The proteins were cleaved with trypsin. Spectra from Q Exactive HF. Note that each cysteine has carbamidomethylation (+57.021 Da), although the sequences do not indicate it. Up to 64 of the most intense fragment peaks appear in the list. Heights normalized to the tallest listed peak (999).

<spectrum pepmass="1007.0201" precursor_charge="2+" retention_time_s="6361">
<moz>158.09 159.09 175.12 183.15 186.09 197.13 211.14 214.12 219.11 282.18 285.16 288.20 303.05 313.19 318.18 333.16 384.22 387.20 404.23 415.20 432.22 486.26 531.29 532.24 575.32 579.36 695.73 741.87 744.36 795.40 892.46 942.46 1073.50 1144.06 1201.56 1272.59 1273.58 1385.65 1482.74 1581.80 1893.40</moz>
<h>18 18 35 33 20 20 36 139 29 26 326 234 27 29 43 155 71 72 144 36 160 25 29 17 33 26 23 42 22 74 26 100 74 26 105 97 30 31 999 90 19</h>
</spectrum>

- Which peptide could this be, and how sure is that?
  VNAFVPLAQMFGYATDLR, probability 99%

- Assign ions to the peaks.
  1482.74: y(13); 285.16: b(3); 288.20: y(2); 432.22: b(4); 333.16: internal NAF; 404.23: a(4); 214.12: b(2); 1201.56: y(10); 942.46: y(8); 1272.59: y(11); 1581.80: y(14); 795.40: y(7); 1073.50: y(9); 318.18: internal AFV; 741.87: y(13)^2+; 211.14: internal PL; 415.20: b(4)-NH3; 175.12: y(1); 183.15: internal PL-CO; 575.32: y(5); 531.29: b(5); 219.11: internal AF; 313.19: internal LAQ; 282.18: internal PLA; 486.26: y(4)-H2O; 197.13: internal VP; 186.09: internal NA; 158.09: y(1)-NH3

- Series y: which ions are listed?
  y1, y2, y5, y7, y8, y9, y10, y11, y13 and y14.

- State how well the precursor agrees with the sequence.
  Error +3.3 ppm vs. calculated m/z 1007.0168.

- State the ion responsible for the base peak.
  m/z 1482.74 is assigned as y(13), that is, the last 13 residues (PLAQMFGYATDLR), charge 1+.